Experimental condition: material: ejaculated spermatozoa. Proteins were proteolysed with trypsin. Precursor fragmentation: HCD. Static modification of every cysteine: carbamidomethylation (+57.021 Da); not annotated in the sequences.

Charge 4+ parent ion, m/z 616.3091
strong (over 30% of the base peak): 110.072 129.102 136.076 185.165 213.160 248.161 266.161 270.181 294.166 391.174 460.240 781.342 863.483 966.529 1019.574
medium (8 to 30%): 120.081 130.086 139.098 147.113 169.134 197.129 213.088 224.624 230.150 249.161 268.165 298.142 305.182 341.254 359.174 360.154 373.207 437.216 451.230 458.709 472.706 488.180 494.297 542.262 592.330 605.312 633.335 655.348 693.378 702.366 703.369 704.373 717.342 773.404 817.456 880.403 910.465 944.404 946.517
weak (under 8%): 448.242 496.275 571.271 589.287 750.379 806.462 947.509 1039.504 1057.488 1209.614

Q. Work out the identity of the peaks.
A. 110.072 [Imm-H], 129.102 [y1-H2O+], 130.086 [y1-NH3+], 136.076 [Imm-Y], 147.113 [y1+], 169.134 [internal PV-CO], 197.129 [internal PV], 213.088 [internal PD], 224.624 [b4++], 230.150 [y2-H2O+], 248.161 [y2+], 268.165 [internal PVA], 294.166 [b2+], 298.142 [b5++], 373.207 [b3-H2O+], 391.174 [b7++], 437.216 [internal AVEH], 448.242 [b4+], 451.230 [internal EHAI], 460.240 [y4+], 472.706 [b8++], 488.180 [internal PGM(+15.99)AD], 496.275 [internal PVAVE], 571.271 [y5-H2O+], 589.287 [y5+], 605.312 [y11++], 633.335 [internal PVAVEH], 702.366 [y6+], 703.369 [y13++], 717.342 [b7-CH4SO+], 773.404 [y7+], 781.342 [b7+], 880.403 [b8-CH4SO+], 910.465 [y8+], 944.404 [b8+], 1039.504 [y9+], 1057.488 [b9+], 1209.614 [y11+]

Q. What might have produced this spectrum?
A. RHPGM(+15.99)ADYIPVAVEHAIEPDTK (prob. 99%)
Probably co-isolated: LVGVGLTSSLSAK/2 at m/z 616.37, with 213.160 [b2+], 270.181 [b3+], 305.182 [y3+], 592.330 [y6+], 693.378 [y7+], 806.462 [y8+], 863.483 [y9+], 1019.574 [y11+]